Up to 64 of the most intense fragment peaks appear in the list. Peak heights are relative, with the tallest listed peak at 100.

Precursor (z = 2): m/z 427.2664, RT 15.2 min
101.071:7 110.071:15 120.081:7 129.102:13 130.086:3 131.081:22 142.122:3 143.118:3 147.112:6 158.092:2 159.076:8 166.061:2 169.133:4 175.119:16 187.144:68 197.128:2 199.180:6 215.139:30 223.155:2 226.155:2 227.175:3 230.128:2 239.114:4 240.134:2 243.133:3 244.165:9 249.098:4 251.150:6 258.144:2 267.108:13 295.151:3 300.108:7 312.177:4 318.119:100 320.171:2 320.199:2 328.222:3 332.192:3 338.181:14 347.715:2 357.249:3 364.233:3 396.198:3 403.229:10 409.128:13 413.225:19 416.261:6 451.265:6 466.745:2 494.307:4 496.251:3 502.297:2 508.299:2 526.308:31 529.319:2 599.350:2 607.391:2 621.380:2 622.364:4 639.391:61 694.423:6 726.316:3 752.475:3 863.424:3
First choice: TLLLTHR
Estimated probability: 0.99
PTMs: none
Theoretical neutral mass: 852.5181 Da
Intensity explained: 47%
From protein: 5-taurinomethyluridine-[tRNA] synthase subunit MTO1, mitochondrial (MTO1, Q9Y2Z2)
Precursor neutral mass: 852.518 Da
Peaks accounted for:
| m/z | ion |
|---|---|
| 175.119 | y1 |
| 312.177 | y2 |
| 413.225 | y3 |
| 526.308 | y4 |
| 639.391 | y5 |
| 320.199 | y5²⁺ |
| 752.475 | y6 |
| 215.139 | b2 |
| 328.222 | b3 |
| 158.092 | y1-NH3 |
| 295.151 | y2-NH3 |
| 396.198 | y3-NH3 |
| 508.299 | y4-H2O |
| 621.380 | y5-H2O |
| 622.364 | y5-NH3 |
| 197.128 | b2-H2O |
| 187.144 | a2 |
| 199.180 | int. LL-CO |
| 227.175 | int. LL |
| 239.114 | int. TH |
| 110.071 | H immonium |

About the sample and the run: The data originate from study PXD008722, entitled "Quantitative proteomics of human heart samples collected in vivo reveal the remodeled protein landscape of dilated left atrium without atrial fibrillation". Origin (species): Homo sapiens. Conditions of this sample: material: right atrium biopsy; clinical group: mitral valve regurgitation; fraction: 11. Proteins were digested with trypsin. These are HCD spectra acquired on Q Exactive.